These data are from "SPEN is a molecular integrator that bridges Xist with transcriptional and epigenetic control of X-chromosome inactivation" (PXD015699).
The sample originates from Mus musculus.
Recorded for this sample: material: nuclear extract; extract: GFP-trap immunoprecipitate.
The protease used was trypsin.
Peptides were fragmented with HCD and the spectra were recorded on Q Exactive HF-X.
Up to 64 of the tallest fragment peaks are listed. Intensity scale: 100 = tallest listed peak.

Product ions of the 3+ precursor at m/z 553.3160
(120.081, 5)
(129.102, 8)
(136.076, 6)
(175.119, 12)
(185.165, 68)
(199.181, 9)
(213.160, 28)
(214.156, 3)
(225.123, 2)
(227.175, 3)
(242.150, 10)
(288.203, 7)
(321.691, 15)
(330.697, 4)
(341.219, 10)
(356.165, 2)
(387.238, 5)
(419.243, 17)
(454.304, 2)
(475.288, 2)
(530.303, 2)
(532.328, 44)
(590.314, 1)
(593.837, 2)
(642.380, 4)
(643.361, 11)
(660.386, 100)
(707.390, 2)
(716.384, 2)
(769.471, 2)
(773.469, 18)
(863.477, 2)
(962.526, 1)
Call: LLAAAQQMLKDSQLK
Certainty: 90%
PTMs: none
Monoisotopic mass: 1656.9233 Da
Share of listed intensity explained: 7%
Bond coverage: 4 of 14
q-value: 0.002
Source protein: Serine/threonine-protein kinase N3 (Pkn3, Q8K045)
Location: 134-148
Species: Mus musculus
Measured neutral mass: 1656.926 Da
Stretches of unproven order: A3-Q7, M8-K10, S12-K15
Fragment annotation: y1-H2O+ 129.102, a2+ 199.181, b2+ 227.175, y4+ 475.288, y5+ 590.314, y13++ 716.384, y8+ 962.526